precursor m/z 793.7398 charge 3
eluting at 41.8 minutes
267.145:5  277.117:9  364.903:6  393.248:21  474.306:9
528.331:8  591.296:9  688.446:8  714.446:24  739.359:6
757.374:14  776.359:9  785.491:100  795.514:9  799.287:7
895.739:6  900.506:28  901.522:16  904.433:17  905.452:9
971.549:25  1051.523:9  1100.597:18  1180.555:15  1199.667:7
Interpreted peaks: y7 at 785.491 | y8 at 900.506 | y9 at 971.549 | y7++ at 393.248 | y10 at 1100.597 | b9 at 904.433 | b11 at 1180.555 | b8 at 757.374 | b10 at 1051.523 | y4 at 474.306 | internal-FE at 277.117 | y6 at 688.446 | y11 at 1199.667 | b8-H2O at 739.359
First choice: AAGVETEVFFEVEADPTLSIVR - high, 90%
Modifications: none | Cleavages seen: 10 of 21 | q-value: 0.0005 | From protein: Bifunctional aldehyde-alcohol dehydrogenase AdhE (adhE, P0A9Q8) | Protein positions: 505-526 | Organism: Escherichia coli | Measured neutral mass: 2378.198 Da

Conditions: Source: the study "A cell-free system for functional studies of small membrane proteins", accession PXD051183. Taxon: Escherichia coli. Conditions of this sample: extract: anti-FLAG magnetic bead pull-down. The digestion used trypsin. Data acquired on Orbitrap Exploris 480.